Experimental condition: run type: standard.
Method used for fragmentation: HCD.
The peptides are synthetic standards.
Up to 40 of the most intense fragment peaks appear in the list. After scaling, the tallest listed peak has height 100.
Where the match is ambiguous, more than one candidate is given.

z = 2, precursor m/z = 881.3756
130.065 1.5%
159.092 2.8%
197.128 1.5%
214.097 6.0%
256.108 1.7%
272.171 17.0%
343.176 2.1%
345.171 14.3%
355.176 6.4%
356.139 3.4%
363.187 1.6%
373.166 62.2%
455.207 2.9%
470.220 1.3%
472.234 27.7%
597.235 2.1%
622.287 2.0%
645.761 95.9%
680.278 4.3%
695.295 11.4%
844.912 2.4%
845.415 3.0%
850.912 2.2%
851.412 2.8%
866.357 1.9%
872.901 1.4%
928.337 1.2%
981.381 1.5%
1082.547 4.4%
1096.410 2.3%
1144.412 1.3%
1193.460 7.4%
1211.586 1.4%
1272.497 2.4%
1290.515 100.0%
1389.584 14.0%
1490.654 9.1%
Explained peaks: y(3) (363.187), y(5) (622.287), y(7) (866.357), y(8) (981.381), y(9) (1096.410), y(10) (1193.460), y(10)^2+ (597.235), y(11) (1290.515), y(11)^2+ (645.761), y(12) (1389.584), y(12)^2+ (695.295), b(2) (373.166), b(3) (472.234), y(11)-18 (1272.497), a(2) (345.171), internal VP (197.128), Imm-W (159.092)
Sequences that fit:
1. WWVPPDDEDC(+57.02)VSEK - secure, 99%
Monoisotopic mass: 1760.7352 Da; Precursor error: +0.8 ppm; Precursor neutral mass: 1760.737 Da; Order taken from the database: E8-D9, C10-V11, S12-K14